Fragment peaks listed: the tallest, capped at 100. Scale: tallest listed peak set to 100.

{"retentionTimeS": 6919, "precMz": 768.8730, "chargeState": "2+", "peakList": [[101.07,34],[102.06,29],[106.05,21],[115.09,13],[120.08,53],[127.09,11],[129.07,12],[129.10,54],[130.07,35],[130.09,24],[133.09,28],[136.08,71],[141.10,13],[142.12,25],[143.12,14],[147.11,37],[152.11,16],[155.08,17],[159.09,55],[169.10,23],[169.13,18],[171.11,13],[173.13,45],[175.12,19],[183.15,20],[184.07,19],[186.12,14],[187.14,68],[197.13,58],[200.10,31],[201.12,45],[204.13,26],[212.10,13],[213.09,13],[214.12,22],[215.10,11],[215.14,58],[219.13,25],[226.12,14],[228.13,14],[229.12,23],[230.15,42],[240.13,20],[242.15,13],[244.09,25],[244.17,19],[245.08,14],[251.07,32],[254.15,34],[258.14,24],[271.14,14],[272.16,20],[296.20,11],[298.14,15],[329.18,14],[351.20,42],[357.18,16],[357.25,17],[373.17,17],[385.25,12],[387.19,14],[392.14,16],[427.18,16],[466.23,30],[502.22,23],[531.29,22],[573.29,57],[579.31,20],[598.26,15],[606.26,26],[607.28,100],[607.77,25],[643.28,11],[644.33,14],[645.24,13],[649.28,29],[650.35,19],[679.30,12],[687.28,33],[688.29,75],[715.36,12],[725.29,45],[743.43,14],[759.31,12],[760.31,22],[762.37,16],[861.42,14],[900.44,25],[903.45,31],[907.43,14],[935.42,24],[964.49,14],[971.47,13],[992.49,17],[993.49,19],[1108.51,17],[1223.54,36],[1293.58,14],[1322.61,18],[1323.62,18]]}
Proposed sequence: LTVDDDDLALDFGK
P(correct): 99%
Alternatives: none
Calculated mass: 1535.7355 Da
Intensity explained: 25%
Backbone bonds with an ion: 10 of 13
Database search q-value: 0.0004
Protein: Eukaryotic translation initiation factor 2 subunit beta (D9Q98_005208, A0A9D4YWN9)
Protein positions: 16-29
Taxon: Chlorella vulgaris
Measured neutral mass: 1535.731 Da
Residues whose order the peaks leave open: L1-T2, D6-L8
Peak labels:
120.08 → imm(F)
129.10 → y1-H2O
130.09 → y1-NH3
147.11 → y1
186.12 → y2-H2O
187.14 → a2
197.13 → b2-H2O
204.13 → y2
215.14 → b2
296.20 → b3-H2O
351.20 → y3
466.23 → y4
579.31 → y5
650.35 → y6
993.49 → y9
1108.51 → y10
1223.54 → y11
1322.61 → y12
1323.62 → y12 M+1

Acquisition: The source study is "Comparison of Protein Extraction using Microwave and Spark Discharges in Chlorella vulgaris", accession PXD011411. The biological material was derived from Chlorella vulgaris. Recorded for this sample: material: whole cells; treatment: spark discharge; extract: pellet; time: directly processed. Proteolytic enzyme: trypsin. For these measurements the instrument was Q Exactive and fragmentation was done by HCD.